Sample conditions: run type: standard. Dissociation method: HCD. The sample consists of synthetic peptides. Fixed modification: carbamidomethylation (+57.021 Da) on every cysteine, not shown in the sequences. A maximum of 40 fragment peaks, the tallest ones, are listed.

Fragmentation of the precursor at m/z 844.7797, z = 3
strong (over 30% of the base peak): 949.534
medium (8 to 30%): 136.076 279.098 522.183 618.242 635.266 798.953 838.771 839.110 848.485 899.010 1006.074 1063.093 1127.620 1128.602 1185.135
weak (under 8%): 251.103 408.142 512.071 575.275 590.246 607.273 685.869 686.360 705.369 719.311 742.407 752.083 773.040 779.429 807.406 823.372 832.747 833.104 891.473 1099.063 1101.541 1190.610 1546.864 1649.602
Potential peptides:
#1 YDENITTVLLAHGTLSVEAATVSK	99%
Modifications: none
Formula: C111H182N28O39
Calculated mass: 2531.3119 Da
Precursor error: +2.1 ppm
Share of listed intensity explained: 84%
Neutral mass: 2531.317 Da
Order not shown by the fragments: A11-L15, S16-K24
Annotated peaks:
* 136.076 = immonium Y
* 251.103 = a2+
* 279.098 = b2+
* 408.142 = b3+
* 522.183 = b4+
* 607.273 = a5+
* 618.242 = b5-NH3+
* 635.266 = b5+
* 685.869 = y14++
* 742.407 = y15++
* 752.083 = y22+++
* 798.953 = y16++
* 838.771 = precursor-H2O+++
* 839.110 = precursor-NH3+++
* 848.485 = y17++
* 891.473 = y9+
* 899.010 = y18++
* 949.534 = y19++
* 1006.074 = y20++
* 1063.093 = y21++
* 1127.620 = y22++
* 1185.135 = y23++